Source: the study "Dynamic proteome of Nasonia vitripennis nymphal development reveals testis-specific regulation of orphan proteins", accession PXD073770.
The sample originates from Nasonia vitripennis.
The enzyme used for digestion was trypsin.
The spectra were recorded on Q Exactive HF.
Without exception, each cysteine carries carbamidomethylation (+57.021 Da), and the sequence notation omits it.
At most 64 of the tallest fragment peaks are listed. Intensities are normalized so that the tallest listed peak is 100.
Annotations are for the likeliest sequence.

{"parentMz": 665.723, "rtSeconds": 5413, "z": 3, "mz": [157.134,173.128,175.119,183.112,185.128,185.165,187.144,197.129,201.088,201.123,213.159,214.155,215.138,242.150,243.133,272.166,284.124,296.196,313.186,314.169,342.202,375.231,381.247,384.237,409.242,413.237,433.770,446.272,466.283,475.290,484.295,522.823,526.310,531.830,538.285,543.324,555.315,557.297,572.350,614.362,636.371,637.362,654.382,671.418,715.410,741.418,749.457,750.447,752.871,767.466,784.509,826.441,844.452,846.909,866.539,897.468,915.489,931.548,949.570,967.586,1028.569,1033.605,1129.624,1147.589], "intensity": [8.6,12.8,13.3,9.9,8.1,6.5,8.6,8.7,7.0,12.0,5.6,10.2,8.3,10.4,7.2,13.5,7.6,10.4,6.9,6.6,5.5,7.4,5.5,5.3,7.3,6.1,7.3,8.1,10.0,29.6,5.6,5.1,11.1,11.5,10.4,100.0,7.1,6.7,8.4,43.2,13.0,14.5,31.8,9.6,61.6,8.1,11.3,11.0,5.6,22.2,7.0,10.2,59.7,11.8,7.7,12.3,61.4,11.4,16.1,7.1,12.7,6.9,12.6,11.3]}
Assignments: 175.119 [y1], 375.231 [y3], 446.272 [y4], 543.324 [y5], 272.166 [y5^2], 614.362 [y6], 715.410 [y7], 844.452 [y8], 915.489 [y9], 1028.569 [y10], 1129.624 [y11], 242.150 [b2], 313.186 [b3], 555.315 [b5], 654.382 [b6], 767.466 [b7], 866.539 [b8], 967.586 [b9], 826.441 [y8-18], 409.242 [b4-17], 538.285 [b5-17], 636.371 [b6-18], 637.362 [b6-17], 749.457 [b7-18], 949.570 [b9-18], 214.155 [a2], 157.134 [int. LA-28], 173.128 [int. VT-28], 183.112 [int. VT-18], 185.128 [int. LA], 185.165 [int. VI-28], 187.144 [int. TL-28], 197.129 [int. TL-18], 201.088 [int. AE], 201.123 [int. VT], 213.159 [int. VI], 215.138 [int. TL], 243.133 [int. LE], 314.169 [int. ALE], 342.202 [int. LEV], 413.237 [int. ALEV]
Ranked matches:
1. QLALEVIVTLAETAPATVR, 99%
Mods: none | Formula: C89H155N23O28 | Matched intensity: 76% | Bonds covered: 15 of 18 | Species: Nasonia vitripennis